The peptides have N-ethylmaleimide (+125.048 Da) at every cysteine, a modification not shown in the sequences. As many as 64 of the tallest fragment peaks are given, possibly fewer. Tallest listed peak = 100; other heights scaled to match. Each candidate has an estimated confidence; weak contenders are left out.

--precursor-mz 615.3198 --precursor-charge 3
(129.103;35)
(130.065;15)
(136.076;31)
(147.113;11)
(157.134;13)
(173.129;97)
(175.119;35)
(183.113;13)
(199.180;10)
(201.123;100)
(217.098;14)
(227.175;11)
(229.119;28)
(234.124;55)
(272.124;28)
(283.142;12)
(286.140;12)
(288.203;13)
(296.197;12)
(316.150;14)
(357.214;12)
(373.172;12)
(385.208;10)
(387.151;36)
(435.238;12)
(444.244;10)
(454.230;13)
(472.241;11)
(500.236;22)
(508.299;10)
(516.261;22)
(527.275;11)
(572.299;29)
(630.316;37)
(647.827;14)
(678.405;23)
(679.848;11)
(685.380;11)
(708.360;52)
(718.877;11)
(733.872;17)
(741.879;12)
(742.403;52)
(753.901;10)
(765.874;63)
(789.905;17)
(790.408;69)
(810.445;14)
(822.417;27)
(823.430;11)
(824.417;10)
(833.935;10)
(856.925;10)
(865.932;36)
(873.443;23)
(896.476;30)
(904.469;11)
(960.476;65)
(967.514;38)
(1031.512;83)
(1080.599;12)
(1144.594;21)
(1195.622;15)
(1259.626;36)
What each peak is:
y1: 175.119
y2: 288.203
y3: 435.238
y4: 572.299
y5: 685.380
y6: 742.403
y7: 873.443
y8: 960.476
y9: 1031.512
y9²⁺: 516.261
y10: 1144.594
y11: 1259.626
y11²⁺: 630.316
y12²⁺: 679.848
y13²⁺: 708.360
y14²⁺: 765.874
y15²⁺: 822.417
y16²⁺: 865.932
b2: 201.123
y4-CH4SO: 508.299
y6-CH4SO: 678.405
y8-CH4SO: 896.476
y9-CH4SO: 967.514
y10-CH4SO: 1080.599
y11-CH4SO: 1195.622
y14-CH4SO²⁺: 733.872
y16-CH4SO²⁺: 833.935
y16-H2O²⁺: 856.925
b2-H2O: 183.113
b3-H2O: 296.197
a2: 173.129
int. ID: 229.119
int. DGV: 272.124
int. IDG: 286.140
int. SID: 316.150
int. SIDG: 373.172
int. IDGV: 385.208
int. DGVD: 387.151
Match: ISIDGVDIASMGLHM[Oxidation]LR
Match confidence: near certain, 99%
Runners-up: -
Chemical formula: C78H134N22O25S2
Precursor error: +2.4 ppm
Share of listed intensity explained: 71%
From protein: ABC-type glutathione-S-conjugate transporter (MRP, Q7KTC0)
Position in protein: 1368-1384
Organism: Drosophila melanogaster
Measured neutral mass: 1842.938 Da
Order taken from the database: none

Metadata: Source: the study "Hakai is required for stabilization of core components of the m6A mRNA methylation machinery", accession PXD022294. The sample was obtained from Drosophila melanogaster. Sample details: strain: S2R+; material: cells; genotype: control knockdown (lacZ dsRNA). The proteins were cleaved with trypsin. Spectra were acquired by HCD fragmentation; the instrument was Q Exactive Plus.